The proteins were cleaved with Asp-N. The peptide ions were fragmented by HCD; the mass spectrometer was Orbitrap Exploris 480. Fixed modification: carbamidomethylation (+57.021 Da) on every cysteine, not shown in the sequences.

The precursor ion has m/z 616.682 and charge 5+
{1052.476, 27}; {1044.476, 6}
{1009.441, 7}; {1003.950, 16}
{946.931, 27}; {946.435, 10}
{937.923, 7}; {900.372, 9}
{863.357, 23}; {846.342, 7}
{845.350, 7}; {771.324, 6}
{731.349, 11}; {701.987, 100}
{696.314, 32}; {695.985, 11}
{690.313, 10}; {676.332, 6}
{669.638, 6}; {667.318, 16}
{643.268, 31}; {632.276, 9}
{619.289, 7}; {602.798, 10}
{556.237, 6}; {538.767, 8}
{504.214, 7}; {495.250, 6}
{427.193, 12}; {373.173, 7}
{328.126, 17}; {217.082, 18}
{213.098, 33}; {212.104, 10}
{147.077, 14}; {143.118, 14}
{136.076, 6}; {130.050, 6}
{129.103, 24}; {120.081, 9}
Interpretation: DEKMQSSGIPNGGHIRQESQEQSEVDHG
Probability correct: 99%
Other candidates: n/a
PTMs: none | Elemental formula: C123H195N41O50S | Theoretical neutral mass: 3078.3697 Da | Explained intensity: 63% | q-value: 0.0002
Assignments: 212.10: internal-PN; 213.10: y2; 217.08: a2; 328.13: y3; 373.17: b3; 427.19: y4; 504.21: b4; 556.24: y5; 632.28: b5; 643.27: y6; 669.64: y18+++; 701.99: y19+++; 771.32: y7; 845.35: b8-H2O; 863.36: b8; 900.37: y8; 937.92: y17-H2O++; 946.93: y17++; 1003.95: y18++; 1052.48: y19++